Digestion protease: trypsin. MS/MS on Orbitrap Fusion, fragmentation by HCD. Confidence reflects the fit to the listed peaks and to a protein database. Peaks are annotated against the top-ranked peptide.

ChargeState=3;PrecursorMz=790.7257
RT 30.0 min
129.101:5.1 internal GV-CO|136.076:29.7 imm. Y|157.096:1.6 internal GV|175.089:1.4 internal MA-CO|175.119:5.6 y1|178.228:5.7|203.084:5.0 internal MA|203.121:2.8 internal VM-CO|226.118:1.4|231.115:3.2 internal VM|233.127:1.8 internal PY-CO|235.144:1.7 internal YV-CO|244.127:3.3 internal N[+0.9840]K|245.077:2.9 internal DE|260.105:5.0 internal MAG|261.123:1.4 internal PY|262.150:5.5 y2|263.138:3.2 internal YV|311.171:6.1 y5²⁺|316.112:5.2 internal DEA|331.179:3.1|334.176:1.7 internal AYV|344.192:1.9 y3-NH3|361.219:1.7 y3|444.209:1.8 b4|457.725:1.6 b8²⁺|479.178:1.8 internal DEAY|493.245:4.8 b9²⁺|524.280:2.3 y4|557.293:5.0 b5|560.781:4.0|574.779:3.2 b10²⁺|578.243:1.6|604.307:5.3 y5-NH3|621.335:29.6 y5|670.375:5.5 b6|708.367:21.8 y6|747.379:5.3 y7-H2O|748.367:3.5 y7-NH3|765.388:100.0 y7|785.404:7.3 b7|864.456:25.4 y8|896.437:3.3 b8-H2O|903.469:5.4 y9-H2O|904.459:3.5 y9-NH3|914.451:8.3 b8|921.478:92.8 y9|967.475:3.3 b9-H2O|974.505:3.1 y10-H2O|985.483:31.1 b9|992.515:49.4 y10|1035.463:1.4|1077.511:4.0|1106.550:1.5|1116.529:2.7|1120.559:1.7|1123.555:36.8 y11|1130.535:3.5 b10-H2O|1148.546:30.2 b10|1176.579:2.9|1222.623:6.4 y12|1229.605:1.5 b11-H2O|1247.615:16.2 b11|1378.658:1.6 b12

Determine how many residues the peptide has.
22 residues long.

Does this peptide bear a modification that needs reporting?
Yes, the peptide is modified: deamidation on N2.

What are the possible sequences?
AN[+0.9840]KEILDEAYVMAGVGSPYVSR
Match confidence: high
Competing matches: -

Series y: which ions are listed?
y1, y2, y3, y4, y5, y6, y7, y8, y9, y10, y11 and y12.